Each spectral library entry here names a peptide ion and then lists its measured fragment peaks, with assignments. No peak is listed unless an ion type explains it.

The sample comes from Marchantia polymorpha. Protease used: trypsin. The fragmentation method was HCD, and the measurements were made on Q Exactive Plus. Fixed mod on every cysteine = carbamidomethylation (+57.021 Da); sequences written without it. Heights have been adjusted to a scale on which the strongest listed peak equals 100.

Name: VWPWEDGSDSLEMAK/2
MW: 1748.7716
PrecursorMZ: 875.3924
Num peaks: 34
104.0529 2 Imm-M
129.1018 6 y1-H2O
130.0860 2 y1-NH3
147.1124 6 y1
159.0906 5 Imm-W
200.1391 1 y2-H2O
201.1229 2 y2-NH3
218.1491 5 y2
256.1435 17 int WP-CO
258.1591 14 a2
284.1383 26 int WP
286.1535 15 b2
316.1274 1 int WE
349.1884 5 y3
383.2030 1 b3
413.1799 9 int PWE
478.2309 3 y4
528.2067 7 int PWED
591.3149 1 y5
675.7789 2 y12-NH3^2
678.3464 6 y6
684.2896 6 y12^2
723.8127 5 y13-H2O^2
732.8163 100 y13^2
793.3707 3 y7
825.8553 7 y14^2
880.4050 3 y8
937.4241 12 y9
1052.4521 18 y10
1163.4800 4 y11-H2O
1181.4948 29 y11
1367.5719 13 y12
1446.6057 2 y13-H2O
1464.6245 32 y13
Certainty: 99%

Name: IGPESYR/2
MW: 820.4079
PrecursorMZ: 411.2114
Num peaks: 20
102.0552 8 Imm-E
112.0870 6 Imm-R-NH3
127.0863 14 int GP-CO
136.0755 12 Imm-Y
143.1174 12 a2
155.0810 9 int GP
158.0915 5 y1-NH3
171.1124 16 b2
175.1187 35 y1
199.1071 13 int PE-CO
227.1023 8 int PE
317.1530 8 y5-H2O^2
326.1575 96 y5^2
345.6629 6 y6-H2O^2
354.6693 14 y6^2
425.2135 44 y3
536.2464 7 y4-H2O
554.2555 43 y4
651.3080 37 y5
708.3289 100 y6
Certainty: 99%

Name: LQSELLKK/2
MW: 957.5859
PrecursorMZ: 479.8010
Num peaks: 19
101.0713 15 Imm-Q
102.0551 11 Imm-E
129.1021 100 y1-H2O
130.0862 21 y1-NH3
147.1125 39 y1
225.1230 21 b2-NH3
242.1496 32 b2
275.2072 20 y2
330.1649 25 int SEL
388.2913 9 y3
414.2519 11 y7-H2O^2
414.7456 18 y7-NH3^2
423.2577 8 y7^2
443.2520 7 int SELL
501.3740 7 y4
630.4205 6 y5
717.4514 87 y6
828.4811 18 y7-NH3
845.5087 16 y7
Certainty: 99%

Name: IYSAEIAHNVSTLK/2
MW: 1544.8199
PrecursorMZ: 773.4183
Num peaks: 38
129.1024 33 y1-H2O
130.0862 14 y1-NH3
136.0756 71 Imm-Y
147.1128 38 y1
159.0764 8 int SA
249.1596 92 a2
260.1976 16 y2
277.1541 44 b2
288.1168 15 int SAE
314.1719 7 int AEI
346.1743 15 b3-H2O
361.2448 8 y3
364.1865 26 b3
401.2040 14 int SAEI
417.2140 12 b4-H2O
448.2768 21 y4
451.1798 19 int YSAE
491.7901 10 y9^2
536.2741 11 a5
546.2584 8 b5-H2O
564.2653 28 b5
591.8245 20 y11^2
635.3438 100 y12^2
661.3870 21 y6
707.8723 10 y13-H2O^2
716.8753 56 y13^2
764.4131 22 parent-H2O^2
798.4474 56 y7
869.4820 83 y8
982.5703 46 y9
999.4923 12 b9
1098.5601 12 b10
1111.6069 36 y10
1182.6542 23 y11
1268.6272 8 b12-H2O
1269.6799 77 y12
1399.7148 9 b13
1432.7273 9 y13
Certainty: 99%

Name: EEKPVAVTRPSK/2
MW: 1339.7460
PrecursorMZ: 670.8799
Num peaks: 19
129.1022 100 y1-H2O
130.0858 7 y1-NH3
147.1126 19 y1
241.0806 3 b2-H2O
259.0917 3 b2
331.1947 3 y3
369.1757 5 b3-H2O
466.2235 3 b4-H2O
477.7854 9 y9^2
541.8365 16 y10^2
565.2919 4 b5-H2O
588.3373 5 y5
597.8246 3 b11^2
661.8758 43 parent-H2O^2
687.4056 7 y6
758.4557 14 y7
857.5122 6 y8
937.5451 3 y9-NH3
954.5705 77 y9
Certainty: 99%